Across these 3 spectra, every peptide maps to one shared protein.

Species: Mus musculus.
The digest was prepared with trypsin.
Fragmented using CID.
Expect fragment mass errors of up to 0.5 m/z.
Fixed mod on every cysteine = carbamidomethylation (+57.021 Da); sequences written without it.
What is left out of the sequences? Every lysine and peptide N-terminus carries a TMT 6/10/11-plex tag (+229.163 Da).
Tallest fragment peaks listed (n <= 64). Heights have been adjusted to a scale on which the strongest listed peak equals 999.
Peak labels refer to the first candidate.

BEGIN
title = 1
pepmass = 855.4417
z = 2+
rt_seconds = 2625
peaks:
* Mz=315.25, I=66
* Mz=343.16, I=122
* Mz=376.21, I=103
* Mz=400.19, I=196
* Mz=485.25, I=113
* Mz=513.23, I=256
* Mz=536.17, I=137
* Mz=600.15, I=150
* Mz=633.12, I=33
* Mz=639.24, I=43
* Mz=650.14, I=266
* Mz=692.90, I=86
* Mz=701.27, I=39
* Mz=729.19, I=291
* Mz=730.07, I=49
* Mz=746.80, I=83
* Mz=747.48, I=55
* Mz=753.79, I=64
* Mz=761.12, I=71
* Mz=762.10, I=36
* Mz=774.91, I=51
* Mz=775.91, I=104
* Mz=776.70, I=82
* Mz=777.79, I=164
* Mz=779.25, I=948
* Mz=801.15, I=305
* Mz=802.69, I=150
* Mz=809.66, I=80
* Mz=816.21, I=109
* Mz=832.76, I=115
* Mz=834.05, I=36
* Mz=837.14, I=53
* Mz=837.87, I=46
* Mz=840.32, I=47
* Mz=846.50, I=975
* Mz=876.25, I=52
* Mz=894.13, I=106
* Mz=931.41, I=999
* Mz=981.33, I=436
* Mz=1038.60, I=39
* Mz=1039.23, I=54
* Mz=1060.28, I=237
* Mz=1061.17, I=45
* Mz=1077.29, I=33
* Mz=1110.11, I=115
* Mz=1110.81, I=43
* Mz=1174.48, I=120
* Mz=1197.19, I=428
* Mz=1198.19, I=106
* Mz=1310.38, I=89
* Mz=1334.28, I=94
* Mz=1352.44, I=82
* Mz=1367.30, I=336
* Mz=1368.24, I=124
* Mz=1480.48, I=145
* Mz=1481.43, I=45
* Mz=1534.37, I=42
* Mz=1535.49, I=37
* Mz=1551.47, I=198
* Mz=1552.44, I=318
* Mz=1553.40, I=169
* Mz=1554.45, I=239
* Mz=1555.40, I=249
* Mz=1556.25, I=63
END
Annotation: y(1) +K (376.21) | y(2) +C (536.17) | y(3) +N (650.14) | y(4) +E (779.25) | y(6) +SD (981.33) | y(9) +LSE (1310.38) | b(1) +L (343.16) | b(2) +G (400.19) | b(3) +L (513.23) | b(4) +S (600.15) | b(5) +E (729.19) | b(6) +S (816.21) | b(7) +D (931.41) | b(8) +E (1060.28) | b(9) +N (1174.48) | y(3)-17 (633.12) | y(5)-18 (876.25) | a(1) (315.25) | a(3) (485.25) | a(5) (701.27) | prec-18^2 (846.50) | b(5) iso1 (730.07) | b(8) iso1 (1061.17)
ID: LGLSESDENCK
Certainty: 99%
Also possible: -

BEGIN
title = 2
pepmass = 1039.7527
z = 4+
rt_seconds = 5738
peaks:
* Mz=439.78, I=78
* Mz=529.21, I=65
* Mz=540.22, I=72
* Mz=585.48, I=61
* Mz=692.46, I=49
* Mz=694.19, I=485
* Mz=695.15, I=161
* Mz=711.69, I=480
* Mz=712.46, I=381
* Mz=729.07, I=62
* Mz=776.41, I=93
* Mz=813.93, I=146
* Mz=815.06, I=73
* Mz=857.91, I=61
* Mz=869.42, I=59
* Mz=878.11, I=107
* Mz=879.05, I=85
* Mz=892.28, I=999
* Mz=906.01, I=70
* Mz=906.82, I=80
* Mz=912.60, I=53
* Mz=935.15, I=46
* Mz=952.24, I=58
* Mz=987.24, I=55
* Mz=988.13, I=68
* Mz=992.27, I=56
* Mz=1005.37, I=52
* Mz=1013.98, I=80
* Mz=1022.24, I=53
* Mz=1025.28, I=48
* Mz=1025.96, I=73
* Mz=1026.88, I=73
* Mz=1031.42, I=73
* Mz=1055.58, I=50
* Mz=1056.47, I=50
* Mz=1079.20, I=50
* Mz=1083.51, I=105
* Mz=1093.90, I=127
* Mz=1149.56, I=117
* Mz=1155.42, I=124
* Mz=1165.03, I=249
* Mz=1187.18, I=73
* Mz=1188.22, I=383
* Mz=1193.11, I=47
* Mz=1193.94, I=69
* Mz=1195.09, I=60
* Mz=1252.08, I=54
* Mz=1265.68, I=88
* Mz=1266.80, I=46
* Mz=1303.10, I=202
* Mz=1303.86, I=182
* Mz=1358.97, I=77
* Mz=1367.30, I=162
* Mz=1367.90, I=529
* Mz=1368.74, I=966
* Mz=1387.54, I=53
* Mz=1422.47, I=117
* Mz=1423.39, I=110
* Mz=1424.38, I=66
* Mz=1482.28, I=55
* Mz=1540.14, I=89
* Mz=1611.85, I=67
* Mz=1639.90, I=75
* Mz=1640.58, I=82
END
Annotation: y(8) (694.19) | y(10)^2 +PS (439.78) | y(11) +G (935.15) | y(12) +G (992.27) | y(13) +S (1079.20) | y(16) +PMD (1422.47) | y(16)^2 (711.69) | y(17)^2 +E (776.41) | y(18)^2 +Y (857.91) | b(13)^2 (813.93) | b(14)^2 +R (892.28) | b(18)^2 (1083.51) | b(19)^2 +Y (1165.03) | b(20)^2 +G (1193.11) | b(22)^2 +GY (1303.10) | b(23)^2 +E (1367.90) | b(29)^2 (1639.90) | b(19)-18^2 (1155.42) | y(10) or y(19)-17^2 (878.11) | y(8) iso1 (695.15) | y(16) iso1 (1423.39)
ID: NDINEAVALLTNERPGLDYGGYEPMDSGGPSPGPGGGPR
Certainty: 99%
Also possible: -

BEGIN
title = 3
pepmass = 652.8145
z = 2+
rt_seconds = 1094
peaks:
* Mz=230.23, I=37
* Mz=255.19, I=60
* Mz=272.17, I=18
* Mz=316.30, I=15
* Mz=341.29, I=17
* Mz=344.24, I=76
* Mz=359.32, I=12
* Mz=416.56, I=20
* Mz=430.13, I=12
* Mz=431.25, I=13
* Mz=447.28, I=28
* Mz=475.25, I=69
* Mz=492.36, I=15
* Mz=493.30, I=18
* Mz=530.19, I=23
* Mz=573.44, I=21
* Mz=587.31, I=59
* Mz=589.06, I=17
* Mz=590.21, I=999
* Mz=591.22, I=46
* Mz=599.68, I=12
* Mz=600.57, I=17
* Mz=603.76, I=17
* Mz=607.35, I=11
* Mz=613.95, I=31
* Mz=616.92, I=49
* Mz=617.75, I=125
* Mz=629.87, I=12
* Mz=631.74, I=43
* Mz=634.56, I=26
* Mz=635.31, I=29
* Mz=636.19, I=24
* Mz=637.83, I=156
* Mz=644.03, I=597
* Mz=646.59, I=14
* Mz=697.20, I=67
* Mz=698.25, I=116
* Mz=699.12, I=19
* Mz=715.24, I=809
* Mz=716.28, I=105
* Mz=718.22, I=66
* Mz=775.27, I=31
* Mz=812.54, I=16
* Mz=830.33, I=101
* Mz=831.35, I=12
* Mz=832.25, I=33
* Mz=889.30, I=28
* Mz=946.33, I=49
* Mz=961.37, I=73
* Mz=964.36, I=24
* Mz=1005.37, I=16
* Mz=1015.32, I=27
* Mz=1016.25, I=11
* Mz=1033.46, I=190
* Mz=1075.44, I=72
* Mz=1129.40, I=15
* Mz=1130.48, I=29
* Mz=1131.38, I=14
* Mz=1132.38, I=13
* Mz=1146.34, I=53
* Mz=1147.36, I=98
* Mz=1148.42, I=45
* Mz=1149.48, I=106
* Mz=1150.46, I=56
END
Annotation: y(6) (530.19) | y(7) +G (587.31) | y(8) +Q (715.24) | y(9) +D (830.33) | y(10) +M (961.37) | b(1) +N (344.24) | b(2) +M (475.25) | b(3) +D (590.21) | b(4) +Q (718.22) | b(5) +G (775.27) | b(6) +G (832.25) | b(7) +G (889.30) | b(8) +G (946.33) | b(9) +S (1033.46) | b(10) +P (1130.48) | y(2)-17 (255.19) | y(8)-18 (697.20) | y(8)-17 (698.25) | b(9)-18 (1015.32) | a(2) (447.28) | prec-18^2 (644.03) | b(3) iso1 (591.22) | y(8)-17 iso1 (699.12) | y(8) iso1 (716.28) | y(9) iso1 (831.35) | b(9)-18 iso1 (1016.25) | b(10) iso1 (1131.38)
ID: NMDQGGGGSPR
Certainty: 99%
Also possible: -

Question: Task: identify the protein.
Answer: Ubiquitin carboxyl-terminal hydrolase 24 (Usp24, B1AY13).